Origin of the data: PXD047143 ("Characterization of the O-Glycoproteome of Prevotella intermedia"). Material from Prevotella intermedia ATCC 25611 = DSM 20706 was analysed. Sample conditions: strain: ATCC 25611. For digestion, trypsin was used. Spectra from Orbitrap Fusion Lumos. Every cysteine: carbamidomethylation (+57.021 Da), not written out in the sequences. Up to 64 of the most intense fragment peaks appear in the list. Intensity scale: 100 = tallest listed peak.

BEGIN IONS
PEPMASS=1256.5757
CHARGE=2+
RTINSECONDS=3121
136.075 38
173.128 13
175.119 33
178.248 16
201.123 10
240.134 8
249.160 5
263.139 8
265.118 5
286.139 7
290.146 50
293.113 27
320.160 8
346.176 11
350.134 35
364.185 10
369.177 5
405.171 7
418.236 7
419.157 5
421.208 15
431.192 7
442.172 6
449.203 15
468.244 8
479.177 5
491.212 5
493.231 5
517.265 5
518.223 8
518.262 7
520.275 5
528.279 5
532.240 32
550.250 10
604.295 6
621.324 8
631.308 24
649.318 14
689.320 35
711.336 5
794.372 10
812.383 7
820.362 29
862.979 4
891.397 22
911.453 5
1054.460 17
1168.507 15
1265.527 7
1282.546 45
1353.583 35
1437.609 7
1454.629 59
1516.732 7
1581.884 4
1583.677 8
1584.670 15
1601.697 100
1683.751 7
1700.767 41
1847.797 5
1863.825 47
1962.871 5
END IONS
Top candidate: SIYEGVYVFTANNYAMGNLDDR, probability 0.99
Modifications: none | Formula: C111H162N28O37S | Calculated mass: 2511.1376 Da | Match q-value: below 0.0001 | Stretches of unproven order: S1-I2, G17-L19
Peak annotations: y14 = 1601.697 | y13 = 1454.629 | y2 = 290.146 | y16 = 1863.825 | y11 = 1282.546 | y15 = 1700.767 | immonium Y = 136.075 | internal YEG = 350.134 | y12 = 1353.583 | y6 = 689.320 | y1 = 175.119 | b5-H2O = 532.240 | y7 = 820.362 | internal YE = 293.113 | b6-H2O = 631.308 | y8 = 891.397 | y9 = 1054.460 | y10 = 1168.507 | y14-NH3 = 1584.670 | internal YEGV = 449.203 | b6 = 649.318 | a2 = 173.128 | b3-H2O = 346.176 | b3 = 364.185 | b2 = 201.123 | b7-H2O = 794.372 | b5 = 550.250 | a6 = 621.324 | internal GVY = 320.160 | y14-H2O = 1583.677 | internal VY = 263.139 | b7 = 812.383 | y15-NH3 = 1683.751 | y11-NH3 = 1265.527 | internal EGV = 286.139 | y13-NH3 = 1437.609 | y3 = 405.171 | internal YE-CO = 265.118 | b4 = 493.231 | b8 = 911.453